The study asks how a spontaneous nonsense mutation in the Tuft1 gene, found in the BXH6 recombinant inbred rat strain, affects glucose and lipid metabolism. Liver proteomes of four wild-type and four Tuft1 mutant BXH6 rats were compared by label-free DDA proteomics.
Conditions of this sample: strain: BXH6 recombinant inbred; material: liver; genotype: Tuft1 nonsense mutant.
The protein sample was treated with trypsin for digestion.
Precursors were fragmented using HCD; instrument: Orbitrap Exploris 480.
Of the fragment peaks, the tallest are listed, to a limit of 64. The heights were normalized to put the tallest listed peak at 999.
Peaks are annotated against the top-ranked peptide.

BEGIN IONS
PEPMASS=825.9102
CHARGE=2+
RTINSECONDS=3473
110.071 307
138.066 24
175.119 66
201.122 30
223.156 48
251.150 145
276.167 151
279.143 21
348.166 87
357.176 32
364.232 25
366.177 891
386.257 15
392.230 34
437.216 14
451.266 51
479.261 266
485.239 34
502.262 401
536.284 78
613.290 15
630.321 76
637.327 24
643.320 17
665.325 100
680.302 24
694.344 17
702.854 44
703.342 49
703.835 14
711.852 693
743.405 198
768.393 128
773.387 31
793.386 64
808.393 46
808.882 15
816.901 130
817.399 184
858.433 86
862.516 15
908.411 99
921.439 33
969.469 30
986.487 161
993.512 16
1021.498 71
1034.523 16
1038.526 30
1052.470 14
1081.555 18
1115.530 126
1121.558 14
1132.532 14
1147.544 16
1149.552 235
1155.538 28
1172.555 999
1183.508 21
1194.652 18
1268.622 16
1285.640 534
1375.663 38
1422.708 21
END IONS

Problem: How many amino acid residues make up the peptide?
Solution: It has 14 residues.

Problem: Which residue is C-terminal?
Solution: R, arginine.

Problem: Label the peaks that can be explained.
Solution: 175.119 is y1 +R, 276.167 is y2 +T, 502.262 is y4 +PE, 630.321 is y5 +Q, 743.405 is y6 +L, 858.433 is y7 +D, 986.487 is y8 +Q, 1115.530 is y9 +E, 1172.555 is y10 +G, 1285.640 is y11 +L, 643.320 is y11++, 1422.708 is y12 +H, 711.852 is y12++, 768.393 is y13++ +L, 366.177 is b3 +DLH, 479.261 is b4 +L, 536.284 is b5 +G, 665.325 is b6 +E, 793.386 is b7 +Q, 908.411 is b8 +D, 1021.498 is b9 +L, 1149.552 is b10 +Q, 485.239 is y4-NH3, 613.290 is y5-NH3, 969.469 is y8-NH3, 1155.538 is y10-NH3, 1268.622 is y11-NH3, 702.854 is y12-H2O++, 703.342 is y12-NH3++, 348.166 is b3-H2O, 1132.532 is b10-NH3, 201.122 is a2, 451.266 is a4, 637.327 is a6, 1121.558 is a10, 816.901 is precursor-H2O++, 817.399 is precursor-NH3++, 223.156 is internal-LH-CO, 251.150 is internal-LH, 357.176 is internal-QDL, 364.232 is internal-LHL, 437.216 is internal-HLGE, 110.071 is immonium H

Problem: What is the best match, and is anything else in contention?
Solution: DLHLGEQDLQPETR (high)

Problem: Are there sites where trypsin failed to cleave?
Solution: No missed sites.

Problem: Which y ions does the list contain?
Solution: y1, y2, y4, y5, y6, y7, y8, y9, y10, y11, y12 and y13.

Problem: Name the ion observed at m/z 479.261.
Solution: m/z 479.261 is b4: the first 4 residues (DLHL), charge 1+.

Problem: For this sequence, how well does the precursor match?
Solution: Compared with the calculated m/z (825.9077), the error amounts to +3.0 ppm.